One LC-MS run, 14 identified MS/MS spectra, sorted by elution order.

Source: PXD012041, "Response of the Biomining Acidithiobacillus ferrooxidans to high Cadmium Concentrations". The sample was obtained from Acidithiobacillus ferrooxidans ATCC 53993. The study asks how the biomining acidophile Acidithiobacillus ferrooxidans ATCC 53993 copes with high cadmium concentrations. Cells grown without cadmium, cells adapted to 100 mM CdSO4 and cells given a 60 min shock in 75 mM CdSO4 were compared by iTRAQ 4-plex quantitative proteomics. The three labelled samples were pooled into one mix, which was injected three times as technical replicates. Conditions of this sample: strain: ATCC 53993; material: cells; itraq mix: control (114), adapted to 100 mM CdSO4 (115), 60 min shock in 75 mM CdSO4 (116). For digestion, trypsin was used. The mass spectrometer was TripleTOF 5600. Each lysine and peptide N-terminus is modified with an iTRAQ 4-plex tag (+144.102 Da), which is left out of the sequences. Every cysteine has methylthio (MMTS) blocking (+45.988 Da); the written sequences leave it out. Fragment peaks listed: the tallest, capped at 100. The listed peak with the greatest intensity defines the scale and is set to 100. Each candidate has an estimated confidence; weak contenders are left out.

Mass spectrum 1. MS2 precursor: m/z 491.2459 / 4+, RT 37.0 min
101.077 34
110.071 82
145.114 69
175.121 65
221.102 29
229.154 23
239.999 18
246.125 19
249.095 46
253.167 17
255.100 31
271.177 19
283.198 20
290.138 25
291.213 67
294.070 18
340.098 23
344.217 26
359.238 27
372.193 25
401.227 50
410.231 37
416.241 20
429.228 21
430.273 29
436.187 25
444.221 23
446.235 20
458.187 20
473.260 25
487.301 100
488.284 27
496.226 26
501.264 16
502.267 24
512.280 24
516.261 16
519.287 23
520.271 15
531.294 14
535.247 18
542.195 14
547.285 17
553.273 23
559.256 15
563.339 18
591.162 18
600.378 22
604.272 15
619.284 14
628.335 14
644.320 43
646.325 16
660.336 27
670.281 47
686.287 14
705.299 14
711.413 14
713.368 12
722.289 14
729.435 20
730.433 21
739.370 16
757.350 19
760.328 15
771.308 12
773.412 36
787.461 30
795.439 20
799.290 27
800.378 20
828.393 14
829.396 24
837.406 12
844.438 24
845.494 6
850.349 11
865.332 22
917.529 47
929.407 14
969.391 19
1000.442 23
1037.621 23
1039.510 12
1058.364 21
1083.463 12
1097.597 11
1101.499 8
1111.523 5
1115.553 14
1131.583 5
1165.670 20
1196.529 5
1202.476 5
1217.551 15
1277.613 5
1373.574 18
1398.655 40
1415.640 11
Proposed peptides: {"HQHQGDDRDELGAALR": "confident"}
Modified residues: only the fixed ones; Elemental formula: C77[13C]3H128N29[15N]O28; Measured neutral mass: 1960.954 Da
Fragment assignments:
110.071,immonium H
175.121,y1
271.177,y2-NH3
359.238,y3
410.231,b2
430.273,y4
487.301,y5
519.287,a3
535.247,b13+++
547.285,b3
600.378,y6
644.320,y12++
711.413,y7-H2O
729.435,y7
829.396,b6-H2O
844.438,y8
1101.499,b8-NH3
1398.655,y13-NH3

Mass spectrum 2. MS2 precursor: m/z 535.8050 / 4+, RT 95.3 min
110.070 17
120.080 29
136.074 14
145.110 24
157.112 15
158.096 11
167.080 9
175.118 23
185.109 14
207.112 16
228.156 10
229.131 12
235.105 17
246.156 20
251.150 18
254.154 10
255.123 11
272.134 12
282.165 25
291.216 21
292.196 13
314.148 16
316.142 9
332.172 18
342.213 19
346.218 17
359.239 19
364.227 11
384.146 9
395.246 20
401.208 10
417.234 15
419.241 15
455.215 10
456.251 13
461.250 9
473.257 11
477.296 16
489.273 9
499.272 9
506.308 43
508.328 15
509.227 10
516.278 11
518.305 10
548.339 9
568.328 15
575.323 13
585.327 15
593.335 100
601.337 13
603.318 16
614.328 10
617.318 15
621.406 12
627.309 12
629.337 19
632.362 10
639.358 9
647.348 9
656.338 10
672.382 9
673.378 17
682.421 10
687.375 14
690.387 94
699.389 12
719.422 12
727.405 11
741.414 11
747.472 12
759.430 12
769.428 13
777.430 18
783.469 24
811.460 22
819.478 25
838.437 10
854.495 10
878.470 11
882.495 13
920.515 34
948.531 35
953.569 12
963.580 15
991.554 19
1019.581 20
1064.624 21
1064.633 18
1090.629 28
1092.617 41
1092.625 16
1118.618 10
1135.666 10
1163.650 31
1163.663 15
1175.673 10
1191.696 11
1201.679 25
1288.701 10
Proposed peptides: {"HLILARDEAVTSPSFLAR": "confident"}
Modified residues: only the fixed ones; Elemental formula: C93[13C]3H158N27[15N]O27; Measured neutral mass: 2139.191 Da
Fragment assignments:
110.070,immonium H
120.080,immonium F
145.110,intact tag
175.118,y1
229.131,y2-NH3
246.156,y2
282.165,b1
342.213,y3-NH3
359.239,y3
395.246,b2
489.273,y9++
506.308,y4
508.328,b3
516.278,y10-NH3++
575.323,y5-H2O
593.335,y5
632.362,b16+++
672.382,y6-H2O
690.387,y6
777.430,y7
878.470,y8
882.495,b15-H2O++
963.580,b7
1064.633,a8
1092.625,b8
1135.666,a9
1163.663,b9

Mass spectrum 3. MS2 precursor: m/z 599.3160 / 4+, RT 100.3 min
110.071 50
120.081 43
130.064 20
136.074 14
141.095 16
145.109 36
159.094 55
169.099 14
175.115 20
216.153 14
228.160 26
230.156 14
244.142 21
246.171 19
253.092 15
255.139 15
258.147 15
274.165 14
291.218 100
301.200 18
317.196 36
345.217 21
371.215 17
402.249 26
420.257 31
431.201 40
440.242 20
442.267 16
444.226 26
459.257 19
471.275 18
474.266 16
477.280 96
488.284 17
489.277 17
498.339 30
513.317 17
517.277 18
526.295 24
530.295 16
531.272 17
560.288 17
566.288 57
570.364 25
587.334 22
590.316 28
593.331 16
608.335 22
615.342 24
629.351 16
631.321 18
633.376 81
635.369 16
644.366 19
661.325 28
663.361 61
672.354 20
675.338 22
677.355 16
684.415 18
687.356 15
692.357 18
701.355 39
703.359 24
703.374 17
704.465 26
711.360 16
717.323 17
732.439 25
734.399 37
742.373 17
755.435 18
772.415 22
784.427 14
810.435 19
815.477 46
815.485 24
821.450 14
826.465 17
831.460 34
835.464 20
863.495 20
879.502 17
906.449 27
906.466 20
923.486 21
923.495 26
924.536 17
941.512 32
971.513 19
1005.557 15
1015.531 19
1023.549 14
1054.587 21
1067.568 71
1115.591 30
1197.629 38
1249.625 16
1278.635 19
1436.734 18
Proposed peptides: {"TKDVM[+15.9949]HDFWVPAWGEK": "confident"}
Modified residues: oxidation on M5; Elemental formula: C103[13C]9H164N25[15N]3O28S; Measured neutral mass: 2393.235 Da
Fragment assignments:
110.071,immonium H
120.081,immonium F
145.109,intact tag
159.094,immonium W
291.218,y1
317.196,b3++
402.249,y2-H2O
420.257,y2
440.242,b5++
477.280,y3
566.288,b7++
631.321,b8-NH3++
633.376,b3
663.361,y4
732.439,b4
734.399,y5
815.485,b5-CH4SO
831.460,y6
879.502,b5
1067.568,b7-CH4SO
1278.635,b8

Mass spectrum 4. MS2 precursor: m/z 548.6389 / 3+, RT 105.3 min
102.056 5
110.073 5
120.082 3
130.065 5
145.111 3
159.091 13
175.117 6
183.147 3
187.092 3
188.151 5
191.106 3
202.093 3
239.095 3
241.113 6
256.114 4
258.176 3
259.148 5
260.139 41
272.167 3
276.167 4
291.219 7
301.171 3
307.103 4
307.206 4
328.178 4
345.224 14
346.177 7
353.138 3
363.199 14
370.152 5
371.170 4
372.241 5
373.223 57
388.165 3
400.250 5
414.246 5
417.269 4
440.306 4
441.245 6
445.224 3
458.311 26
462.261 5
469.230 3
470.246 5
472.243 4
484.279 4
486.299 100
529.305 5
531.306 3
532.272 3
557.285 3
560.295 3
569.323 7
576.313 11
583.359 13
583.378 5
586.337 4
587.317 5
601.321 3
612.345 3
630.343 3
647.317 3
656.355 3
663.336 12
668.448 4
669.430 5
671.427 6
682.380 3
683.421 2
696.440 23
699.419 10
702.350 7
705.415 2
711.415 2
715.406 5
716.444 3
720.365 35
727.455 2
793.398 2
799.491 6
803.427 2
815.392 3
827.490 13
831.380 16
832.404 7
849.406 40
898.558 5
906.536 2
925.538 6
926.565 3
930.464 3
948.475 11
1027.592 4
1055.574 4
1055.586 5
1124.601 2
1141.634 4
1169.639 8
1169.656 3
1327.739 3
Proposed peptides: {"DLLPLVEGSNVSTR": "confident"}
Modified residues: only the fixed ones; Elemental formula: C68[13C]3H122N19[15N]O24; Measured neutral mass: 1642.895 Da
Fragment assignments:
102.056,immonium E
145.111,intact tag
175.117,y1
260.139,b1
276.167,y2
345.224,a2
346.177,y3-NH3
363.199,y3
373.223,b2
458.311,a3
462.261,y4
486.299,b3
576.313,y5
583.359,b4
663.336,y6
668.448,a5
696.440,b5
702.350,y7-H2O
720.365,y7
831.380,y8-H2O
849.406,y8
906.536,b7-H2O
930.464,y9-H2O
948.475,y9

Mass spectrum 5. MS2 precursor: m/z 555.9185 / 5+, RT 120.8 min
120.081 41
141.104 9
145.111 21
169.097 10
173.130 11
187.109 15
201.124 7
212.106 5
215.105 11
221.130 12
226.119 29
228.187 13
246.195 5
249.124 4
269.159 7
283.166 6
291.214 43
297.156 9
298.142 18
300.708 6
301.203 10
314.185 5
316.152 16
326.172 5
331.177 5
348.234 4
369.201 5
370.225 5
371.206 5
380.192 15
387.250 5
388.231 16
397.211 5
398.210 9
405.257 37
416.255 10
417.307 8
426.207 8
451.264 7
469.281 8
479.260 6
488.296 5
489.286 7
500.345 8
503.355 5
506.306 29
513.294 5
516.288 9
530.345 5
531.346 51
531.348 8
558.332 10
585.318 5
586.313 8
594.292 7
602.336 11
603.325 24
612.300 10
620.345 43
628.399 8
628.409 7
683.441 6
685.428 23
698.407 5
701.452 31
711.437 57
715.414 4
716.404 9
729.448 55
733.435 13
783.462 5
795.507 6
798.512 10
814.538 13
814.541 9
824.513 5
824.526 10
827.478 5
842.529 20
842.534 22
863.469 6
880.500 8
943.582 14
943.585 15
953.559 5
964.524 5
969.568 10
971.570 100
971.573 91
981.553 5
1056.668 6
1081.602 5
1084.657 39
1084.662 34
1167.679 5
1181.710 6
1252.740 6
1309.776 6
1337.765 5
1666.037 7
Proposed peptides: {"KNPTLEIPAGATVDVTFINTNK": "confident"}
Modified residues: only the fixed ones; Elemental formula: C116[13C]9H207N30[15N]3O37; Measured neutral mass: 2774.556 Da
Fragment assignments:
120.081,immonium F
145.111,intact tag
169.097,int(PA)
173.130,int(TV-CO)
201.124,int(TV)
221.130,int(TF-CO)
226.119,int(PAG)
249.124,int(TF)
291.214,y1
297.156,int(PAGA)
298.142,int(TVD-H2O)
316.152,int(TVD)
387.250,y2-H2O
388.231,y2-NH3
405.257,y2
417.307,b1
488.296,y3-H2O
489.286,y3-NH3
503.355,a2
506.306,y3
531.348,b2
602.336,y4-H2O
603.325,y4-NH3
620.345,y4
628.399,b3
701.452,a4
711.437,b4-H2O
715.414,y5-H2O
716.404,y5-NH3
729.448,b4
733.435,y5
814.538,a5
824.526,b5-H2O
842.534,b5
863.469,y6-NH3
880.500,y6
943.582,a6
953.559,b6-H2O
964.524,y7-NH3
971.573,b6
981.553,y7
1056.668,a7
1084.662,b7
1181.710,b8
1252.740,b9
1309.776,b10

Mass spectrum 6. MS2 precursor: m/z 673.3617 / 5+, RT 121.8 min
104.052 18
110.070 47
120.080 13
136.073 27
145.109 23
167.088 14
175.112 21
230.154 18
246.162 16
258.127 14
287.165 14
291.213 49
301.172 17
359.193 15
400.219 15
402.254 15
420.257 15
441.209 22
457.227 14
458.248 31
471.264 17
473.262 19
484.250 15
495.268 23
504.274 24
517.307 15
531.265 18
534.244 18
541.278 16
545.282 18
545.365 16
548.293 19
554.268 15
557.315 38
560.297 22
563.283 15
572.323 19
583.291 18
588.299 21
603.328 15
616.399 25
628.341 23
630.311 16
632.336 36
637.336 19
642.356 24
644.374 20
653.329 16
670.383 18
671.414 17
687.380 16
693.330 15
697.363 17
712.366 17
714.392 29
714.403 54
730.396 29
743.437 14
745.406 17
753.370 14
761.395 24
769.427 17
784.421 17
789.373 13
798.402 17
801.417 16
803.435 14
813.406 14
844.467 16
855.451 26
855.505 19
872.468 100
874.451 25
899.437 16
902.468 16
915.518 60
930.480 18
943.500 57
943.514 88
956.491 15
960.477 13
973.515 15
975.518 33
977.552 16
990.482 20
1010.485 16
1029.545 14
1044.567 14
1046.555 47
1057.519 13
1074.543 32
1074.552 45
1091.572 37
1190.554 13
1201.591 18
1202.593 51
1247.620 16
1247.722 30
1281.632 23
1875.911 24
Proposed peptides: {"RQGLDTGAMQAAAASNGEEIKTLEQSLER": "probable"}
Modified residues: only the fixed ones; Elemental formula: C133[13C]6H236N42[15N]2O50S; Measured neutral mass: 3361.772 Da
Fragment assignments:
104.052,immonium M
145.109,intact tag
400.219,y3-NH3
504.274,y4
632.336,y5
637.336,b11++
644.374,int(EEIK)
697.363,y18+++
714.403,b5
801.417,y12-NH3++
855.451,b7-NH3
872.468,b7
874.451,y7
915.518,a8
930.480,y15-NH3++
943.514,b8
975.518,y8
1046.555,a9
1057.519,b9-NH3
1074.552,b9
1201.591,y21-H2O++
1202.593,b10
1247.722,y9

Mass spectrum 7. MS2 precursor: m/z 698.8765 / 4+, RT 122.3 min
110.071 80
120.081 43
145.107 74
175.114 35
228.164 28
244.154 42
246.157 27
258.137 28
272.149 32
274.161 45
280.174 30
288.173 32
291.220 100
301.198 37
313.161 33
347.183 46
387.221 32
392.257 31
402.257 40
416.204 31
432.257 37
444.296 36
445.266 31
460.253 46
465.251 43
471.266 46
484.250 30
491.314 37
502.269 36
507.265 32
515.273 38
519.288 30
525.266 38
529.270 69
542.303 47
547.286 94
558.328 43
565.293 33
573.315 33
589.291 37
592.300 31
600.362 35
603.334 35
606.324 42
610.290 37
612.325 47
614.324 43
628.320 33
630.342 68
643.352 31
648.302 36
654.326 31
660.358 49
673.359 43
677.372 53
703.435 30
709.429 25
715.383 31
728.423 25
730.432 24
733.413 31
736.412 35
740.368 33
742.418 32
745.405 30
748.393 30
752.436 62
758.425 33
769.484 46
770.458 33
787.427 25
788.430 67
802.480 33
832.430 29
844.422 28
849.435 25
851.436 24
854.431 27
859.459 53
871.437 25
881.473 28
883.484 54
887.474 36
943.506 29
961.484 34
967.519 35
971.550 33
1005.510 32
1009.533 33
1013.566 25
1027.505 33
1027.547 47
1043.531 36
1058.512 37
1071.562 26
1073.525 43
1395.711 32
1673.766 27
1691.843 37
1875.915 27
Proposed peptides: {"VSESLQAFIKGDSDEEPLDRLR": "probable"}
Modified residues: only the fixed ones; Elemental formula: C115[13C]6H198N32[15N]2O41; Measured neutral mass: 2791.477 Da
Fragment assignments:
120.081,immonium F
280.174,y4++
432.257,a3
444.296,y3
460.253,b3
519.288,a4
529.270,b4-H2O
542.303,y4-NH3
547.286,b4
660.358,b5
752.436,y6-NH3
788.430,b6
859.459,b7
881.473,y7-NH3
967.519,y15++
1009.533,y8-H2O
1027.547,y8

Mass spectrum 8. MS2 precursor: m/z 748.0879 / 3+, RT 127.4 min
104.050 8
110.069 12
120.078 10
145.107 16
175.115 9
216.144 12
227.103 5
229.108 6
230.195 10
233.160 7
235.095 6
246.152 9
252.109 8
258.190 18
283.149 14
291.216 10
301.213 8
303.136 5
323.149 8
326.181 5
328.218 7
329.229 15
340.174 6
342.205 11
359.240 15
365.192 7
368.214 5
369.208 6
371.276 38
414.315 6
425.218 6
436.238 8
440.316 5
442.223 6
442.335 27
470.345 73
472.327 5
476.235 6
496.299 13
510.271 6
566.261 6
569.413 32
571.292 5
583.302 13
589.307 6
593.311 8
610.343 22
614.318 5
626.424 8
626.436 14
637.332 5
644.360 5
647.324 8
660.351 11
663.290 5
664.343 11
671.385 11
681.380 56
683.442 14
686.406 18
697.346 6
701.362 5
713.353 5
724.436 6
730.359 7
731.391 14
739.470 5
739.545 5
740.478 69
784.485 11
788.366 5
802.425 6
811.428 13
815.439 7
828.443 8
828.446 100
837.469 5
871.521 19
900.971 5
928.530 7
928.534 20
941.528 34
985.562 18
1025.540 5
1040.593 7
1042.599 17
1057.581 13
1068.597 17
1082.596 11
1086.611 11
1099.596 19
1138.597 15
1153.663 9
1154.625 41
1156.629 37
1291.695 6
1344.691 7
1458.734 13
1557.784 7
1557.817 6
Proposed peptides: {"AIIPANINHPELEPMIIGR": "probable"}
Modified residues: only the fixed ones; Elemental formula: C98[13C]3H168N27[15N]O27S; Measured neutral mass: 2241.242 Da
Fragment assignments:
104.050,immonium M
110.069,immonium H
216.144,b1
329.229,b2
414.315,a3
637.332,y11-H2O++
686.406,y6
724.436,b6
815.439,y7
900.971,y16++
928.530,y8
1057.581,y9
1154.625,y10
1291.695,y11

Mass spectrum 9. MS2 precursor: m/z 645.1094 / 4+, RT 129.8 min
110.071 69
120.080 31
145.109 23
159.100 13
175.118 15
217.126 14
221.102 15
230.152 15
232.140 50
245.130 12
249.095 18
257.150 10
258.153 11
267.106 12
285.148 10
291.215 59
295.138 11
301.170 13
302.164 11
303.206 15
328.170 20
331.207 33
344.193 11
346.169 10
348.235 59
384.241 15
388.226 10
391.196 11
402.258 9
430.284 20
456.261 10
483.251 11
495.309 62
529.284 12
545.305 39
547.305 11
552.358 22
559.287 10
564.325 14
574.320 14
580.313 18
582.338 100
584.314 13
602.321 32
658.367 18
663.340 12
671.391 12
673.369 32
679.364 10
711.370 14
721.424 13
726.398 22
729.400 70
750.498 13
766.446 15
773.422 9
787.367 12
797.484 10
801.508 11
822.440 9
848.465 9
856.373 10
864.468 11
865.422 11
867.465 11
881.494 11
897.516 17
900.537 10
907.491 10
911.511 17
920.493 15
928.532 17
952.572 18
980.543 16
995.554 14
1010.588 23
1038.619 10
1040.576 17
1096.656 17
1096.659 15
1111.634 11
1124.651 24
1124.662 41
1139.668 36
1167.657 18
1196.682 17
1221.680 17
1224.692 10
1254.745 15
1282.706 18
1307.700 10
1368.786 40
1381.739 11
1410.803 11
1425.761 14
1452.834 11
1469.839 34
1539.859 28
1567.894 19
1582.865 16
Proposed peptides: {"SVVDGAVRPVPFTLEHFSFGK": "confident"}
Modified residues: only the fixed ones; Elemental formula: C115[13C]6H185N29[15N]2O31; Measured neutral mass: 2576.408 Da
Fragment assignments:
110.071,immonium H
120.080,immonium F
145.109,intact tag
232.140,b1
245.130,int(PF)
267.106,int(EH)
291.215,y1
331.207,b2
348.235,y2
430.284,b3
456.261,b8-NH3++
495.309,y3
545.305,b4
564.325,y4-H2O
582.338,y4
584.314,b5-H2O
602.321,b5
673.369,b6
726.398,b13-H2O++
729.400,y5
848.465,y6-H2O
900.537,a8
911.511,b8-NH3
928.532,b8
1096.659,a10
1124.651,b10
1368.786,b12
1469.839,b13

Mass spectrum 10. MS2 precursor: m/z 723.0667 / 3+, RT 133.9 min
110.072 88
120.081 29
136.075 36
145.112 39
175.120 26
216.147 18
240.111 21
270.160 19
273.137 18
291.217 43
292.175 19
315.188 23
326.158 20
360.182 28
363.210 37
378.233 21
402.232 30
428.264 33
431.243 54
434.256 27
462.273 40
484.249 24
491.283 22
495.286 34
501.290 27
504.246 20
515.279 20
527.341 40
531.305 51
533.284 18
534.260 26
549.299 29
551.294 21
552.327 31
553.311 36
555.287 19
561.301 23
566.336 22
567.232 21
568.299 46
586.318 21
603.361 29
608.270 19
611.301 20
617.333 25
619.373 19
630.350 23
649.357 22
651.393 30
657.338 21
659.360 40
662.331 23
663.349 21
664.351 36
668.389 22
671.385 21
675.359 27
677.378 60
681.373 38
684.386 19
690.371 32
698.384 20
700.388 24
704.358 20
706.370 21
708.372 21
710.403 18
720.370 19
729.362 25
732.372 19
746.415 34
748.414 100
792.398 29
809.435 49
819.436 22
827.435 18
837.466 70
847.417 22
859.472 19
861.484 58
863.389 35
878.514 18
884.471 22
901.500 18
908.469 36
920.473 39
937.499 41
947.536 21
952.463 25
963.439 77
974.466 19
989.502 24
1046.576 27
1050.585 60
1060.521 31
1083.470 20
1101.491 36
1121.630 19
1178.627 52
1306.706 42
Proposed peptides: {"AFVSQALQGALQQLHAQGR": "confident"}
Modified residues: only the fixed ones; Elemental formula: C92[13C]3H155N30[15N]O27; Measured neutral mass: 2166.178 Da
Fragment assignments:
110.072,immonium H
120.081,immonium F
145.112,intact tag
175.120,y1
216.147,b1
363.210,b2
431.243,y4
531.305,b4-H2O
561.301,y10++
568.299,y5
659.360,b5-H2O
664.351,y6-NH3
677.378,b5
681.373,y6
710.403,y13++
748.414,b6
792.398,y7-NH3
809.435,y7
861.484,b7
920.473,y8-NH3
937.499,y8
1046.576,b9
1050.585,y9
1121.630,y10
1178.627,y11
1306.706,y12

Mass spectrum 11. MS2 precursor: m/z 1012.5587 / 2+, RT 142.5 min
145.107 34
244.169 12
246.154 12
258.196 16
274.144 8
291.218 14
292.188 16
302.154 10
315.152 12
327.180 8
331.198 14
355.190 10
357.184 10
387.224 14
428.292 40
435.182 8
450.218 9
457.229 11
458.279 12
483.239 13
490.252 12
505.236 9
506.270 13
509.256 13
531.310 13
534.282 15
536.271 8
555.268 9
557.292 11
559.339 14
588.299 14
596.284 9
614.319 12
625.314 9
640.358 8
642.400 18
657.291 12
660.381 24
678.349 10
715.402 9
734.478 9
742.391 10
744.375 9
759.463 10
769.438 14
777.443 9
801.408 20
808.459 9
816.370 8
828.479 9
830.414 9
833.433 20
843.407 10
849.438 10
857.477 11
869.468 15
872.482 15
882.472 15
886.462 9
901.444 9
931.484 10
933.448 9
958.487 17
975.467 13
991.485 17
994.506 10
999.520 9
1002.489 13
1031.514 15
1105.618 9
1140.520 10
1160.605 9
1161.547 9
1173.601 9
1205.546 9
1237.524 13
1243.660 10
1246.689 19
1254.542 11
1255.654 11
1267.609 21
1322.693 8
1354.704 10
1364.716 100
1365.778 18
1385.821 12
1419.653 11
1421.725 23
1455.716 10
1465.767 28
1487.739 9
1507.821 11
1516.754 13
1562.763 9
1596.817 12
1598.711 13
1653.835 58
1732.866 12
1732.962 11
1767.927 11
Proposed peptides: {"IIGMTPAGEQIFTFAQR": "probable"}
Modified residues: only the fixed ones; Elemental formula: C89[13C]3H146N23[15N]O25S; Measured neutral mass: 2023.103 Da
Fragment assignments:
258.196,b1
302.154,int(IGM)
357.184,y3-NH3
428.292,b3
559.339,b4
625.314,y11-H2O++
660.381,b5
828.479,b7
882.472,y7
1364.716,y12
1465.767,y13
1653.835,y15

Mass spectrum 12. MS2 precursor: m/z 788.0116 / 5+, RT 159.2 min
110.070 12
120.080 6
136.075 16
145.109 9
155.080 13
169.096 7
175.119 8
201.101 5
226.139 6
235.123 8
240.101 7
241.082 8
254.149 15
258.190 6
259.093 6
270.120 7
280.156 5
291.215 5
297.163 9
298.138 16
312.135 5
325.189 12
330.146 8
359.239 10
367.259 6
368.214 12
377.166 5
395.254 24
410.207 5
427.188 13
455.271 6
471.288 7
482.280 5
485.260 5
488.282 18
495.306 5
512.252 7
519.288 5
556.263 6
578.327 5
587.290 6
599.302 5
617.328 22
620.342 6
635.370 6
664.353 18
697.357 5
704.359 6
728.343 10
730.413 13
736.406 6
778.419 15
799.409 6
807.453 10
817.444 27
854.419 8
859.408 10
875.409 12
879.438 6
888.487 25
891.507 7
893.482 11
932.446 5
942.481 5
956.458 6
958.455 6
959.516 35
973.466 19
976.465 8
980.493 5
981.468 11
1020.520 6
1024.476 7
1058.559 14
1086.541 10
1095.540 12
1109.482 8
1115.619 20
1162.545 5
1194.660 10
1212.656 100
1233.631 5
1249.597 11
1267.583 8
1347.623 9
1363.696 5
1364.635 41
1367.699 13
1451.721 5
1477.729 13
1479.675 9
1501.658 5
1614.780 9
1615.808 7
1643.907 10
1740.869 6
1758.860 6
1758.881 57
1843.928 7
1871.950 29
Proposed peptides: {"IHPGDAMDKNLYDLPAEEQANIPGVAASLEEALR": "confident"}
Modified residues: only the fixed ones; Elemental formula: C166[13C]6H275N45[15N]2O56S; Measured neutral mass: 3935.022 Da
Fragment assignments:
110.070,immonium H
136.075,immonium Y
145.109,intact tag
155.080,int(PG)
169.096,int(PA)
175.119,y1
241.082,int(EE-H2O)
254.149,int(PGV)
258.190,b1
259.093,int(EE)
298.138,int(PAE)
325.189,int(NIP)
359.239,y3
367.259,a2
395.254,b2
488.282,y4
617.328,y5
664.353,b5
730.413,y6
817.444,y7
888.487,y8
942.481,y9-NH3
959.516,y9
981.468,b8
1020.520,b16++
1115.619,y11
1194.660,y12-H2O
1212.656,y12
1367.699,b10
1740.869,b13-H2O
1758.881,b13
1871.950,b14

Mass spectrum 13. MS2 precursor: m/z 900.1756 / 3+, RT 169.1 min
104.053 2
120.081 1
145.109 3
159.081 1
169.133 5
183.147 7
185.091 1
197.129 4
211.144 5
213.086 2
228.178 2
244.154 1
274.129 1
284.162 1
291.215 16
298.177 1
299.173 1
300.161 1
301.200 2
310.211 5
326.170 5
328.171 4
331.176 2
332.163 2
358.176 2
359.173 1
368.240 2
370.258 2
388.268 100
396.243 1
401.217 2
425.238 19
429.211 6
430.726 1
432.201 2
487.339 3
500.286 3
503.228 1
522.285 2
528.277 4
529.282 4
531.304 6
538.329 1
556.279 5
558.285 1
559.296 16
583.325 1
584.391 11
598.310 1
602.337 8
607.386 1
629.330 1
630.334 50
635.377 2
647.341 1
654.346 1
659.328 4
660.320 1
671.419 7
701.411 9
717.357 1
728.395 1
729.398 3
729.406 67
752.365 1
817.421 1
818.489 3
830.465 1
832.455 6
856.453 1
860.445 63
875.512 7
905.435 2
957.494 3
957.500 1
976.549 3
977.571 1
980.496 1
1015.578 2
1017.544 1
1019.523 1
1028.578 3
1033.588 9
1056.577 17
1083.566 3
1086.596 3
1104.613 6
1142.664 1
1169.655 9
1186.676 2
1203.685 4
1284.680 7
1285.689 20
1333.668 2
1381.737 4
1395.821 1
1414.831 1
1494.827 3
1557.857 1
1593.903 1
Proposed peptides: {"GPPYAVMPVIDPIVAGTGFSPVPK via the M+1 peak": "probable"}
Modified residues: only the fixed ones; Elemental formula: C122[13C]6H201N27[15N]2O32S; Measured neutral mass: 2697.505 Da (M+1 peak)
Fragment assignments:
104.053,immonium M
120.081,immonium F
145.109,intact tag
169.133,int(PV-CO)
185.091,int(SP)
197.129,int(PV)
211.144,int(PI)
213.086,int(DP)
284.162,int(SPV)
291.215,y1
310.211,int(PVI)
326.170,int(IDP)
328.171,int(VMP)
332.163,int(PYA)
358.176,int(PPY)
368.240,a3
370.258,y2-H2O
388.268,y2
396.243,b3
425.238,int(PVID)
429.211,int(PPYA)
487.339,y3
531.304,a4
559.296,b4
584.391,y4
602.337,y11++
630.334,b5
635.377,int(PVIDPI)
659.328,int(PPYAVM)
671.419,y5
701.411,a6
729.406,b6
818.489,y6
832.455,a7
860.445,b7
875.512,y7
957.500,b8
976.549,y8
1015.578,y9-H2O
1028.578,a9
1033.588,y9
1056.577,b9
1086.596,y10-H2O
1104.613,y10
1169.655,b10
1186.676,y11-NH3
1203.685,y11
1284.680,b11
1285.689,b11 13C
1381.737,b12
1395.821,y13-H2O
1494.827,b13
1593.903,b14

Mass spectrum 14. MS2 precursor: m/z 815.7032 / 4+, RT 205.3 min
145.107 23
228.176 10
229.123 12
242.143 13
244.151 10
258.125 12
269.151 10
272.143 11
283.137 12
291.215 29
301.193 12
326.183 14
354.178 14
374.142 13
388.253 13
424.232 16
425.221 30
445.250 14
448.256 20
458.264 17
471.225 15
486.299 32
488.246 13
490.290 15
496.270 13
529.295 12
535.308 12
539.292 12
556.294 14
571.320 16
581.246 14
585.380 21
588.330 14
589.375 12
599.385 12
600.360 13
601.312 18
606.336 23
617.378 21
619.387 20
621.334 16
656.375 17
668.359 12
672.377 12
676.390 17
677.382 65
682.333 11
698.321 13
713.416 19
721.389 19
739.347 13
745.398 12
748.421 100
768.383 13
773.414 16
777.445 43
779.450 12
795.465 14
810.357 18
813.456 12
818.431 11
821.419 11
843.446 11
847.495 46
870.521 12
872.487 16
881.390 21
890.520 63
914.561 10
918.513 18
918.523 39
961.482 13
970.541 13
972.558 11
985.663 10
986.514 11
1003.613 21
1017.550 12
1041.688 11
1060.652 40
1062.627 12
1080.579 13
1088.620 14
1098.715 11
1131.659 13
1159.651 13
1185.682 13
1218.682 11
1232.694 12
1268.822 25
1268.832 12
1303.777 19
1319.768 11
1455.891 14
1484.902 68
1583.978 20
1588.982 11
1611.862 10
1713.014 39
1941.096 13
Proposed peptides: {"VIEIIKGGAVSEVEVETSAGIITSVITTR": "probable"}
Modified residues: only the fixed ones; Elemental formula: C138[13C]6H251N35[15N]2O47; Measured neutral mass: 3258.784 Da
Fragment assignments:
486.299,b3
490.290,y4
585.380,b9++
589.375,y5
599.385,b4
676.390,y6
777.445,y7
890.520,y8
1003.613,y9
1041.688,b7
1060.652,y10
1098.715,b8
1131.659,y11
1185.682,b21++
1218.682,y12
1268.822,b10
1319.768,y13
1484.902,b12
1583.978,b13
1713.014,b14
1941.096,b16